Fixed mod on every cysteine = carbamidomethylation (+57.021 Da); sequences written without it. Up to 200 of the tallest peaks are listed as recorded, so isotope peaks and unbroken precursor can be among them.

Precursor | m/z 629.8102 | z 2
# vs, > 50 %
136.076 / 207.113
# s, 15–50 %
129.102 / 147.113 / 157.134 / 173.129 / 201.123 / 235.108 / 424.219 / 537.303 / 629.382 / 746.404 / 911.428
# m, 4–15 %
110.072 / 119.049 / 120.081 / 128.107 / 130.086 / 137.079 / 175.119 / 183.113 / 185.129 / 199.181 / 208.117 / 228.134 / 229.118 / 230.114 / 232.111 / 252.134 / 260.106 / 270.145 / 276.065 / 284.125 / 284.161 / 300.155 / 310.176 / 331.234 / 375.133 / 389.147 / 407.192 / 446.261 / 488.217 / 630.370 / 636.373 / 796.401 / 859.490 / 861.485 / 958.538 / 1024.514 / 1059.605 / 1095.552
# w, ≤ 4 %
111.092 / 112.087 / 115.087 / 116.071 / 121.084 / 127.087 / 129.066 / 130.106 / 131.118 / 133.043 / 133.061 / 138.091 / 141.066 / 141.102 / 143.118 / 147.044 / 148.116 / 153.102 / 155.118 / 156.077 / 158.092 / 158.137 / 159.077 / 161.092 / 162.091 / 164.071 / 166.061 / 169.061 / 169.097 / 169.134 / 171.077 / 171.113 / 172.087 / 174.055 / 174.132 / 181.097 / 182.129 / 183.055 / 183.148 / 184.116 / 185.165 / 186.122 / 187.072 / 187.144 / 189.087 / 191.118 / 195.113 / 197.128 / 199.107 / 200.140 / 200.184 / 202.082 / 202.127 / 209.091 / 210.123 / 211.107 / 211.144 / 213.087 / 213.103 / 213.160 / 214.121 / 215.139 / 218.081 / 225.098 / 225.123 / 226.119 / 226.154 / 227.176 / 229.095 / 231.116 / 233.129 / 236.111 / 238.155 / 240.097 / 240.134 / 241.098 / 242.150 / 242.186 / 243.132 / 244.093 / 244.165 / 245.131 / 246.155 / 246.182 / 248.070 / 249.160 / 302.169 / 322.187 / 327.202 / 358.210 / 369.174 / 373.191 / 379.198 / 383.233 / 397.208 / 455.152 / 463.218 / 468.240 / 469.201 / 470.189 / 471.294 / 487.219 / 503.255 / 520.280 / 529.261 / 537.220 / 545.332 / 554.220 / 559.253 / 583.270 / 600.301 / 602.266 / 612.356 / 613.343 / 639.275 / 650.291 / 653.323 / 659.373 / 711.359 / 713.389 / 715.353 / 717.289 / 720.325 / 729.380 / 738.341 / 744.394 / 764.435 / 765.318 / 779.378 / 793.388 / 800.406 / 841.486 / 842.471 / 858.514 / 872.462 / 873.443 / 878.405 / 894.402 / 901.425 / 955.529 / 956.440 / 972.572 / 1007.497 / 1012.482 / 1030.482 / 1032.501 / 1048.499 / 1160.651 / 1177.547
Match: YALDCVLNYK
How sure: 55%
Could also be: YALDCVINYK (40%)
The I/L forms fit the peaks equally well.
Neutral mass: 1257.606 Da
Peak annotations for the first candidate: 129.102 -> y1-18 | 130.086 -> y1-17 | 130.106 -> y1-18 M+1 | 133.043 -> imm C(cam) | 136.076 -> imm Y | 137.079 -> imm Y M+1 | 147.113 -> y1 | 148.116 -> y1 M+1 | 157.134 -> internal AL-28 | 158.137 -> internal AL-28 M+1 | 185.129 -> internal AL | 185.165 -> internal VL-28 | 200.140 -> internal LN-28 | 201.123 -> internal LD-28 | 202.127 -> internal LD-28 M+1 | 207.113 -> a2 | 208.117 -> a2 M+1 | 213.160 -> internal VL | 228.134 -> internal LN | 229.118 -> internal LD | 232.111 -> internal CV-28 | 235.108 -> b2 | 236.111 -> b2 M+1 | 248.070 -> internal DC-28 | 260.106 -> internal CV | 276.065 -> internal DC | 300.155 -> internal ALD | 310.176 -> y2 | 327.202 -> internal VLN | 373.191 -> internal CVL | 375.133 -> internal DCV | 389.147 -> internal LDC | 407.192 -> y3-17 | 424.219 -> y3 | 463.218 -> b4 | 488.217 -> internal LDCV | 520.280 -> y4-17 | 537.303 -> y4 | 636.373 -> y5 | 779.378 -> y6-17 | 796.401 -> y6 | 894.402 -> y7-17 | 911.428 -> y7 | 1024.514 -> y8 | 1095.552 -> y9

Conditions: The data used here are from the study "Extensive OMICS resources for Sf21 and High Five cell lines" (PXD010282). Species listed for the study: Spodoptera frugiperda and Trichoplusia ni. Sample details: strain: Sf21; material: cells; extract: tryptic peptides, high pH reversed-phase prefractionated; method: MaxQuant Andromeda peak list, HCD FTMS. The digest was prepared with trypsin. Fragment peaks have been charge-reduced to 1+ wherever their charge could be determined.